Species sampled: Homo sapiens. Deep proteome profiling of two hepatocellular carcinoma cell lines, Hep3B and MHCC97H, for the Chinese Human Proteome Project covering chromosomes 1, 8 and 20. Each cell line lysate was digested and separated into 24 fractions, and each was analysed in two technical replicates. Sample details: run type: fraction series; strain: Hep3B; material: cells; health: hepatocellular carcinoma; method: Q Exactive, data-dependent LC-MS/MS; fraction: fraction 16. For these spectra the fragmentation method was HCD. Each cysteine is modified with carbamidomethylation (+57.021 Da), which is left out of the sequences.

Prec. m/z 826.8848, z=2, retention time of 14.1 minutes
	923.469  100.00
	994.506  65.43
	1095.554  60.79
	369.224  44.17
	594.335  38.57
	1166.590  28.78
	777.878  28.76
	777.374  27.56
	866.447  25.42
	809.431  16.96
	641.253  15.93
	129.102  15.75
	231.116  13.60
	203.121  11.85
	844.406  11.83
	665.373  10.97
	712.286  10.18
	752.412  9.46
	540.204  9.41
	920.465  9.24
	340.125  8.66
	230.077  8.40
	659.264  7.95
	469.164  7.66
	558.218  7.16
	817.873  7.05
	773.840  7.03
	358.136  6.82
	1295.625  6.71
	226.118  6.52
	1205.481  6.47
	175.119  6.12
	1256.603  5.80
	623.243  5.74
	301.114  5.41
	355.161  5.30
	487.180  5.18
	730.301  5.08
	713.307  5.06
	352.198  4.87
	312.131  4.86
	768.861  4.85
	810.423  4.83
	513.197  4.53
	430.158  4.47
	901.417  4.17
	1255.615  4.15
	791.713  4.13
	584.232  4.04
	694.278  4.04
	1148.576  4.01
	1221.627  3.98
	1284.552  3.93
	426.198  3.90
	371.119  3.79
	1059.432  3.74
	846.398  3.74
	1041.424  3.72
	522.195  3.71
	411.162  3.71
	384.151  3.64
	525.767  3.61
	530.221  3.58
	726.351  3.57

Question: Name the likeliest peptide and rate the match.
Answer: GAGGDEATAGGGSAPQPPR - 99%

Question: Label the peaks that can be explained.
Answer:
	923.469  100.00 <y10+>
	994.506  65.43 <y11+>
	1095.554  60.79 <y12+>
	369.224  44.17 <y3+>
	594.335  38.57 <y5+>
	1166.590  28.78 <y13+>
	777.878  28.76 <?>
	777.374  27.56 <?>
	866.447  25.42 <y9+>
	809.431  16.96 <y8+>
	641.253  15.93 <b8-H2O+>
	129.102  15.75 <?>
	231.116  13.60 <?>
	203.121  11.85 <?>
	844.406  11.83 <?>
	665.373  10.97 <y6+>
	712.286  10.18 <b9-H2O+>
	752.412  9.46 <y7+>
	540.204  9.41 <b7-H2O+>
	920.465  9.24 <?>
	340.125  8.66 <b5-H2O+>
	230.077  8.40 <GGD internal>
	659.264  7.95 <b8+>
	469.164  7.66 <b6-H2O+>
	558.218  7.16 <b7+>
	817.873  7.05 <precursor-H2O++>
	773.840  7.03 <?>
	358.136  6.82 <b5+>
	1295.625  6.71 <y14+>
	226.118  6.52 <PQ internal>
	1205.481  6.47 <?>
	175.119  6.12 <y1+>
	1256.603  5.80 <?>
	623.243  5.74 <?>
	301.114  5.41 <AGGD internal>
	355.161  5.30 <?>
	487.180  5.18 <b6+>
	730.301  5.08 <b9+>
	713.307  5.06 <?>
	352.198  4.87 <y3-NH3+>
	312.131  4.86 <?>
	768.861  4.85 <?>
	810.423  4.83 <?>
	513.197  4.53 <?>
	430.158  4.47 <?>
	901.417  4.17 <?>
	1255.615  4.15 <?>
	791.713  4.13 <?>
	584.232  4.04 <?>
	694.278  4.04 <?>
	1148.576  4.01 <y13-H2O+>
	1221.627  3.98 <?>
	1284.552  3.93 <b16+>
	426.198  3.90 <?>
	371.119  3.79 <?>
	1059.432  3.74 <b14+>
	846.398  3.74 <?>
	1041.424  3.72 <b14-H2O+>
	522.195  3.71 <?>
	411.162  3.71 <?>
	384.151  3.64 <?>
	525.767  3.61 <?>
	530.221  3.58 <a7+>
	726.351  3.57 <?>

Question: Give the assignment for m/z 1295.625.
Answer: The ion observed at m/z 1295.625 is y14+. It represents the last 14 residues (EATAGGGSAPQPPR), charge 1+.

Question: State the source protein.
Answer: Insulin receptor substrate 2 (IRS2, Q9Y4H2), residues 54 to 72.